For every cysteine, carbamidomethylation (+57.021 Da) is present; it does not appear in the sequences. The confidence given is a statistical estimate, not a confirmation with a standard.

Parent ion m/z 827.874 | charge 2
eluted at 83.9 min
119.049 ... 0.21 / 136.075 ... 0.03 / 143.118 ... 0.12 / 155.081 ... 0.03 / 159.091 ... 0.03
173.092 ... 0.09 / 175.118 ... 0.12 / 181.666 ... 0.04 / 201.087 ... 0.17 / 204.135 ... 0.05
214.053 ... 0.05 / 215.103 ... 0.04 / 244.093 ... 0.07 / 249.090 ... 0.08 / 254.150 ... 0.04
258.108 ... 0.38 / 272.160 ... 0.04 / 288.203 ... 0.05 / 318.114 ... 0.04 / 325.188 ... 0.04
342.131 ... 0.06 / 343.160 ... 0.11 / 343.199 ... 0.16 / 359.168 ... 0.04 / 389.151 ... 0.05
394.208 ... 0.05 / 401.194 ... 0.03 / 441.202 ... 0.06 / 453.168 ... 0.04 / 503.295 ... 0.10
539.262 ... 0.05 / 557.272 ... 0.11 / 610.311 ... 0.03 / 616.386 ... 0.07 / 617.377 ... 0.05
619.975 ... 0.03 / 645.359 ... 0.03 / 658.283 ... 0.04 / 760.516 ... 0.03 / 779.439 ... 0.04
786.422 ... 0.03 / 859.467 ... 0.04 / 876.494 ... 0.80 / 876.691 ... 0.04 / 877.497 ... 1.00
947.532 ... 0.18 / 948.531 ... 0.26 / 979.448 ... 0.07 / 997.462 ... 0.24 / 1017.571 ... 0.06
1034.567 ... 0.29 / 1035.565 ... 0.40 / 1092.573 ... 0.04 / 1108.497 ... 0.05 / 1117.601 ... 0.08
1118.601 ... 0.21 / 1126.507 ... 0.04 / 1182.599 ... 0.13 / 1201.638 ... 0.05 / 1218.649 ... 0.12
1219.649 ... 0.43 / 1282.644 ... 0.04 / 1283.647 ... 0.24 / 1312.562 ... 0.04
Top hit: VDQWEPDEVYW[+3.9949]GK
Estimated confidence: 40%
What each peak is:
y8 997.462
y4 557.272
b3 343.160
y8-H2O 979.448
y9-H2O 1108.497
y3 394.208
y4-H2O 539.262
y2 204.135
b2 215.103
b5 658.283
y9 1126.507
immonium W 159.091
immonium Y 136.075

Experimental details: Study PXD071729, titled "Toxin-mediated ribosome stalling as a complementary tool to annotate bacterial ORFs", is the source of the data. The sample was obtained from Mycobacterium tuberculosis H37Rv. The proteins had been digested by trypsin. The instrument was Orbitrap Eclipse.